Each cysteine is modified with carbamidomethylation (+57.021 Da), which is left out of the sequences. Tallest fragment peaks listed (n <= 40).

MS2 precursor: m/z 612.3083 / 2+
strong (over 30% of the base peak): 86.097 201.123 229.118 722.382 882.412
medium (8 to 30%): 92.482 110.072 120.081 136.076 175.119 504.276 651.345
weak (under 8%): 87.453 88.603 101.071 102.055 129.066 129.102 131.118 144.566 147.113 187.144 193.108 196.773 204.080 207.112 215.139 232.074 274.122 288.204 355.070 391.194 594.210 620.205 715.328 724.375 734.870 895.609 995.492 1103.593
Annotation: 175.12 [y1 +R], 391.19 [y3 +TD], 504.28 [y4 +L], 651.35 [y5 +F], 722.38 [y6 +A], 882.41 [y7 +C], 995.49 [y8 +I], 229.12 [b2 +DL], 201.12 [a2], 187.14 [int(LT-CO)], 204.08 [int(CA-CO)], 215.14 [int(LT)], 232.07 [int(CA)], 274.12 [int(IC)], 86.10 [immonium L/I], 120.08 [immonium F]
Rank 1: DLICAFLTDR
Conf.: high
PTMs: only the fixed ones
Share of listed intensity explained: 73%
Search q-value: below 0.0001
From protein: Rho-associated protein kinase 2 (rock2b, A0A8C4H4Z3)
Species: Dicentrarchus labrax
Precursor neutral mass: 1222.602 Da
Order taken from the database: D1-L2, T8-D9

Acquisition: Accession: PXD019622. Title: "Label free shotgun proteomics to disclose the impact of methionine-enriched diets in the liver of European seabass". The material is from Dicentrarchus labrax. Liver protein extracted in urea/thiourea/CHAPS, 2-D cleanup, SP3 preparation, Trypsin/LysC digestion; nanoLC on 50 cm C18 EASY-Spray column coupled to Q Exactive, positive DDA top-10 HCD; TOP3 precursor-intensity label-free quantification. Digestion protease: trypsin. The instrument was Q Exactive.